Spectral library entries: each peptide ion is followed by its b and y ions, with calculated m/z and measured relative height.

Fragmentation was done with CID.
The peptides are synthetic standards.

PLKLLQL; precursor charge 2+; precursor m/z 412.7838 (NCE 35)
1. 132.102  9% = y1
2. 211.144  28% = b2
3. 260.160  19% = y2
4. 283.207  3% = b5²⁺
5. 339.239  53% = b3
6. 347.237  84% = b6²⁺
7. 373.245  8% = y3
8. 452.323  11% = b4
9. 486.329  6% = y4
10. 565.407  33% = b5
11. 614.424  100% = y5
12. 693.466  27% = b6
13. 727.508  33% = y6

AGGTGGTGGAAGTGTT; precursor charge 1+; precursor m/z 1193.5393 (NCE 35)
1. 436.204  7% = y5
2. 507.241  7% = y6
3. 578.278  14% = y7
4. 616.269  7% = b9
5. 635.299  21% = y8
6. 687.306  29% = b10
7. 692.321  57% = y9
8. 758.343  50% = b11
9. 793.369  21% = y10
10. 815.364  29% = b12
11. 850.390  36% = y11
12. 907.412  86% = y12
13. 916.412  61% = b13
14. 973.433  25% = b14
15. 1008.459  25% = y13
16. 1065.481  100% = y14
17. 1074.481  100% = b15
18. 1122.502  25% = y15

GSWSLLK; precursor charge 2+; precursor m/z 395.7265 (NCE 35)
1. 145.061  28% = b2
2. 147.113  14% = y1
3. 260.197  16% = y2
4. 323.700  70% = y5²⁺
5. 331.140  3% = b3
6. 367.216  17% = y6²⁺
7. 373.281  11% = y3
8. 418.172  5% = b4
9. 460.313  45% = y4
10. 531.256  6% = b5
11. 644.340  19% = b6
12. 646.392  100% = y5

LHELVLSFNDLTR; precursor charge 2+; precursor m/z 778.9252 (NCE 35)
1. 251.150  18% = b2
2. 276.167  1% = y2
3. 380.193  24% = b3
4. 389.251  5% = y3
5. 493.277  20% = b4
6. 504.278  5% = y4
7. 592.345  61% = b5
8. 618.321  19% = y5
9. 705.429  61% = b6
10. 722.383  21% = y12²⁺
11. 765.389  31% = y6
12. 792.461  14% = b7
13. 852.421  88% = y7
14. 939.530  8% = b8
15. 965.505  100% = y8
16. 1053.573  5% = b9
17. 1064.573  43% = y9
18. 1168.600  6% = b10
19. 1177.658  31% = y10
20. 1281.684  5% = b11
21. 1306.700  49% = y11
22. 1382.731  4% = b12

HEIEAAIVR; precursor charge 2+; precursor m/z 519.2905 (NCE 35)
1. 175.119  3% = y1
2. 267.109  34% = b2
3. 274.187  2% = y2
4. 380.193  7% = b3
5. 387.271  3% = y3
6. 458.309  5% = y4
7. 509.235  5% = b4
8. 529.346  13% = y5
9. 580.273  2% = b5
10. 651.310  3% = b6
11. 658.388  33% = y6
12. 764.394  4% = b7
13. 771.472  100% = y7
14. 863.462  3% = b8
15. 900.515  39% = y8

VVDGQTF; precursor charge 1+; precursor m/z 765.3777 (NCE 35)
1. 267.134  2% = y2
2. 314.171  6% = b3
3. 371.193  3% = b4
4. 395.193  5% = y3
5. 452.214  3% = y4
6. 499.251  67% = b5
7. 567.241  23% = y5
8. 600.299  100% = b6
9. 666.309  3% = y6

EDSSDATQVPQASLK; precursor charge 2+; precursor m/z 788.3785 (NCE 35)
1. 347.229  4% = y3
2. 418.266  2% = y4
3. 534.168  2% = b5
4. 605.205  4% = b6
5. 643.377  100% = y6
6. 666.344  2% = y13²⁺
7. 706.253  3% = b7
8. 742.446  30% = y7
9. 834.311  9% = b8
10. 870.504  12% = y8
11. 933.380  34% = b9
12. 971.552  15% = y9
13. 1042.589  5% = y10
14. 1157.616  2% = y11
15. 1158.491  3% = b11
16. 1229.528  4% = b12
17. 1316.560  2% = b13
18. 1429.644  2% = b14

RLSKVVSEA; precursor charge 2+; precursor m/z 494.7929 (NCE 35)
1. 219.098  6% = y2
2. 243.163  2% = b4²⁺
3. 270.192  6% = b2
4. 292.698  1% = b5²⁺
5. 306.130  19% = y3
6. 316.684  3% = y6²⁺
7. 342.232  14% = b6²⁺
8. 357.224  6% = b3
9. 360.200  3% = y7²⁺
10. 385.748  8% = b7²⁺
11. 405.198  10% = y4
12. 416.742  2% = y8²⁺
13. 450.269  58% = b8²⁺
14. 485.319  52% = b4
15. 584.388  36% = b5
16. 632.361  2% = y6
17. 683.456  100% = b6
18. 719.393  2% = y7
19. 770.488  13% = b7
20. 832.477  3% = y8

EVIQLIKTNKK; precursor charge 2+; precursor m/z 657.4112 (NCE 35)
1. 229.118  23% = b2
2. 275.208  7% = y2
3. 309.700  3% = y5²⁺
4. 342.202  14% = b3
5. 366.242  1% = y6²⁺
6. 389.251  12% = y3
7. 422.784  3% = y7²⁺
8. 463.289  1% = b8²⁺
9. 470.261  32% = b4
10. 486.814  23% = y8²⁺
11. 490.298  62% = y4
12. 520.311  4% = b9²⁺
13. 543.356  100% = y9²⁺
14. 583.345  51% = b5
15. 584.358  53% = b10²⁺
16. 592.890  83% = y10²⁺
17. 618.393  75% = y5
18. 696.429  27% = b6
19. 731.477  79% = y6
20. 824.524  6% = b7
21. 844.561  63% = y7
22. 925.572  12% = b8
23. 972.620  35% = y8
24. 1039.615  17% = b9
25. 1085.704  16% = y9
26. 1167.710  49% = b10

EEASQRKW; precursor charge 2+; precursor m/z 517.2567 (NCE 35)
1. 205.097  19% = y1
2. 259.092  12% = b2
3. 330.130  4% = b3
4. 333.192  15% = y2
5. 352.696  15% = y5²⁺
6. 388.214  81% = y6²⁺
7. 415.212  100% = b7²⁺
8. 417.162  12% = b4
9. 452.735  62% = y7²⁺
10. 489.293  27% = y3
11. 617.352  8% = y4
12. 701.321  8% = b6
13. 704.384  23% = y5
14. 775.421  42% = y6
15. 829.416  27% = b7

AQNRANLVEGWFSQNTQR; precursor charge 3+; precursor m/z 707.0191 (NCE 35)
1. 303.178  5% = y2
2. 328.167  1% = b6²⁺
3. 367.183  3% = y6²⁺
4. 384.709  4% = b7²⁺
5. 404.225  11% = y3
6. 434.243  9% = b8²⁺
7. 440.717  11% = y7²⁺
8. 470.247  3% = b4
9. 498.765  11% = b9²⁺
10. 518.268  25% = y4
11. 527.275  8% = b10²⁺
12. 533.757  9% = y8²⁺
13. 541.284  5% = b5
14. 562.268  12% = y9²⁺
15. 620.315  54% = b11²⁺
16. 626.789  11% = y10²⁺
17. 646.327  16% = y5
18. 655.327  7% = b6
19. 676.323  21% = y11²⁺
20. 693.849  100% = b12²⁺
21. 732.865  3% = y12²⁺
22. 733.359  58% = y6
23. 737.365  14% = b13²⁺
24. 768.411  20% = b7
25. 789.887  5% = y13²⁺
26. 801.395  38% = b14²⁺
27. 825.405  9% = y14²⁺
28. 858.416  23% = b15²⁺
29. 867.480  11% = b8
30. 880.427  38% = y7
31. 903.456  5% = y15²⁺
32. 908.940  14% = b16²⁺
33. 960.477  10% = y16²⁺
34. 972.969  30% = b17²⁺
35. 996.522  12% = b9
36. 1024.506  1% = y17²⁺
37. 1053.544  12% = b10
38. 1066.506  4% = y8
39. 1123.528  7% = y9
40. 1239.623  8% = b11
41. 1252.571  4% = y10
42. 1386.691  2% = b12

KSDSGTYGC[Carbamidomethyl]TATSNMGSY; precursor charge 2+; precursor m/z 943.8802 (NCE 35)
1. 269.113  1% = y2
2. 326.135  5% = y3
3. 331.161  4% = b3
4. 418.193  3% = b4
5. 457.175  17% = y4
6. 475.215  5% = b5
7. 478.693  2% = b9²⁺
8. 529.216  1% = b10²⁺
9. 564.735  2% = b11²⁺
10. 571.218  18% = y5
11. 576.262  19% = b6
12. 615.259  4% = b12²⁺
13. 658.250  29% = y6
14. 715.796  10% = b14²⁺
15. 739.326  75% = b7
16. 759.298  45% = y7
17. 781.317  82% = b15²⁺
18. 796.347  28% = b8
19. 809.827  24% = b16²⁺
20. 830.335  38% = y8
21. 853.343  93% = b17²⁺
22. 931.383  27% = y9
23. 956.378  35% = b9
24. 1057.426  44% = b10
25. 1091.413  12% = y10
26. 1128.463  100% = b11
27. 1148.435  59% = y11
28. 1229.510  81% = b12
29. 1311.498  29% = y12
30. 1316.542  35% = b13
31. 1412.546  9% = y13
32. 1430.585  36% = b14
33. 1469.567  7% = y14
34. 1556.599  6% = y15
35. 1561.626  30% = b15
36. 1618.647  4% = b16
37. 1671.626  3% = y16

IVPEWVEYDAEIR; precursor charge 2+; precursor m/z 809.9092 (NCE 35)
1. 288.203  1% = y2
2. 488.283  2% = y4
3. 603.310  2% = y5
4. 625.334  2% = b5
5. 703.833  100% = y11²⁺
6. 724.403  3% = b6
7. 753.367  1% = y12²⁺
8. 766.373  4% = y6
9. 853.445  1% = b7
10. 895.416  6% = y7
11. 994.484  4% = y8
12. 1180.563  4% = y9
13. 1406.659  6% = y11

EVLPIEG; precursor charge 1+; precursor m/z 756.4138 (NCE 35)
1. 415.219  100% = y4
2. 439.255  2% = b4
3. 528.303  19% = y5
4. 552.339  8% = b5
5. 681.382  30% = b6